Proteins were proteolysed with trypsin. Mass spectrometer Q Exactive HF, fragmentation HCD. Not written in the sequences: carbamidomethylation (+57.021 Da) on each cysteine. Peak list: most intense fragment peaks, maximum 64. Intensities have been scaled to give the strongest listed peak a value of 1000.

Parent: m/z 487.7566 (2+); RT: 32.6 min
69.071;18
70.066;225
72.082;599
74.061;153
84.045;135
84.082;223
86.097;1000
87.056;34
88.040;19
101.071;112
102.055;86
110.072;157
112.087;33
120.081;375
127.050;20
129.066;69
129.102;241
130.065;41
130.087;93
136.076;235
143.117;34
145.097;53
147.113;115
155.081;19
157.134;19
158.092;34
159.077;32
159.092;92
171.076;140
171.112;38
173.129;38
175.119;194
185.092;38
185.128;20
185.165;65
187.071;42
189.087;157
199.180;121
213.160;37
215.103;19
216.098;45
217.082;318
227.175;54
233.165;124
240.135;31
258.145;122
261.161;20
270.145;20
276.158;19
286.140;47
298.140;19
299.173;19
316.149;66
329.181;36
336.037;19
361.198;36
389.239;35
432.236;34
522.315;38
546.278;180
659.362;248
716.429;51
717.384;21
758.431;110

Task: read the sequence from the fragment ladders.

At charge 2+, a precursor m/z of 487.7566 gives a neutral mass of 973.499 Da.

Starting from water plus a proton (19.018), the y series reads from the C-terminus:
y1 175.119: +156.101 = R
y2 361.198: +186.079 = W
y3 432.236: +71.038 = A
y4 546.278: +114.042 = N
y5 659.362: +113.084 = L/I
y6 758.431: +99.069 = V
Whole peptide (MH+) minus the last y ion: 216.07 = a gap consistent with D + T, or E + S

b ladder from the N-terminus, baseline proton = 1.007:
b2 217.082: +216.075 = a gap consistent with D + T, or E + S
b3 316.149: +99.067 = V

These singly charged ions give only part of the sequence: <gap 216.075>VLNAWR. Read L as L or I.

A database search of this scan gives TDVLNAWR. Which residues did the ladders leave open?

The gap of 216.075 is TD, calculated 216.075.
The whole peptide comes to 973.498 Da, against 973.499 measured.

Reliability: 99%
Ion assignments: imm V (72.082) | a1 (74.061) | imm L/I (86.097) | imm N (87.056) | imm D (88.040) | imm R-NH3 (112.087) | y1-NH3 (158.092) | imm W (159.092) | y1 (175.119) | internal VL-CO (185.165) | a2 (189.087) | internal VL (213.160) | internal DV (215.103) | b2 (217.082) | b3-H2O (298.140) | internal LNA (299.173) | b3 (316.149) | y2 (361.198) | y3 (432.236) | y4 (546.278) | y5 (659.362) | y6 (758.431)